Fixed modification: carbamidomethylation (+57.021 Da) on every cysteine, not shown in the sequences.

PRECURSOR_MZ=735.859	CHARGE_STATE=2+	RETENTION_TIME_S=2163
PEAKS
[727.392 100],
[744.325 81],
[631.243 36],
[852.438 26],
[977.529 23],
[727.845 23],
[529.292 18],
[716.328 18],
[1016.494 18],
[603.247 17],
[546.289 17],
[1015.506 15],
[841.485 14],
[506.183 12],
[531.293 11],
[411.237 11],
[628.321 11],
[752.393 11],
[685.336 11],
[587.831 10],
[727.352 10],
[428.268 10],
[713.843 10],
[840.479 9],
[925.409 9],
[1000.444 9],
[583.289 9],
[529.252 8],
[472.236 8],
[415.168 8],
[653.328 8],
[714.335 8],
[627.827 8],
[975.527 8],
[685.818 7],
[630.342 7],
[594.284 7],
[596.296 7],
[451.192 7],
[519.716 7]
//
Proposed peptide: TDYNHLPTGPLDK (prob. 99%)
PTMs: none
Chemical formula: C65H99N17O22
Calculated monoisotopic mass: 1469.7151 Da
Bond coverage: 8 of 12
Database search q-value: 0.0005
Peptide ends: one end was not made by the enzyme
Stretches of unproven order: G9-K13
Peak labels: int. YNH = 415.17, y5 = 529.29, y10(2+) = 546.29, b11-H2O(2+) = 596.30, a5 = 603.25, y11(2+) = 627.83, y6 = 630.34, b5 = 631.24, y12(2+) = 685.34, a6 = 716.33, precursor-NH3(2+) = 727.35, y7 = 727.39, b6 = 744.33, y8 = 840.48, b8-NH3 = 925.41, y9 = 977.53

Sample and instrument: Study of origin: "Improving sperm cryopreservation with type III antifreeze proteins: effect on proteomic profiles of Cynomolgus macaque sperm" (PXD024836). The sample: organism: Macaca fascicularis; material: sperm. For digestion, trypsin was used. Instrument | timsTOF Pro.